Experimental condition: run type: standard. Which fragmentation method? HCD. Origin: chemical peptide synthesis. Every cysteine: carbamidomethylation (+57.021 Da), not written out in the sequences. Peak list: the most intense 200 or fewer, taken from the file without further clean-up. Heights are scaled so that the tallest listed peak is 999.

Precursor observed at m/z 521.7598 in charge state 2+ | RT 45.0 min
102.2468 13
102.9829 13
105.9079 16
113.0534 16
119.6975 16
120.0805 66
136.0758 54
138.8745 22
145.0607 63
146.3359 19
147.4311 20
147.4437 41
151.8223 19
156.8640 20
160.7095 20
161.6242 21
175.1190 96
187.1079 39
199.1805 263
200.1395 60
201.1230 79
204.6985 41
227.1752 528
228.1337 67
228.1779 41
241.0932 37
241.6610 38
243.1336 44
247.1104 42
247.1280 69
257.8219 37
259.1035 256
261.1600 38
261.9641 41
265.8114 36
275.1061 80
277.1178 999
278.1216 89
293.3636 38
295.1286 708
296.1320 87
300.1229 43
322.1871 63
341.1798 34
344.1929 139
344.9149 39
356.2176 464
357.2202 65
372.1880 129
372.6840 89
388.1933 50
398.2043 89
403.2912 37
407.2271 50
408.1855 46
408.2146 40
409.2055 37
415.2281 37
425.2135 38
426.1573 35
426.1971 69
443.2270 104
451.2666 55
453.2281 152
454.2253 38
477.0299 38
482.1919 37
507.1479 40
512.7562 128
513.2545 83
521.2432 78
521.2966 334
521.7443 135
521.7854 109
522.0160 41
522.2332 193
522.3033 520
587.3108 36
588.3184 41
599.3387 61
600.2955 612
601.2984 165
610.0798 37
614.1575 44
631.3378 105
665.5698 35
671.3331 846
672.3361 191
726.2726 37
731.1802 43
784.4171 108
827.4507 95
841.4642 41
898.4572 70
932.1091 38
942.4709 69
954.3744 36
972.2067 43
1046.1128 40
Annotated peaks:
175.1190,y1 +R
322.1871,y2 +F
453.2281,y3 +M
600.2955,y4 +F
671.3331,y5 +A
784.4171,y6 +L
898.4572,y7 +N
145.0607,b2 +GS
259.1035,b3 +N
372.1880,b4 +L
443.2270,b5 +A
241.0932,b3-H2O
425.2135,b5-H2O
426.1971,b5-NH3
344.1929,a4
415.2281,a5
512.7562,p-H2O++
120.0805,F immonium
513.2545,p-H2O++ M+1
601.2984,y4 M+1
672.3361,y5 M+1
Top candidate: GSNLAFMFR
P(correct): 99%
Monoisotopic mass: 1041.5066 Da | Mass error: -1.5 ppm | Share of listed intensity explained: 32% | Cleavages seen: 7 of 8 | Order not shown by the fragments: G1-S2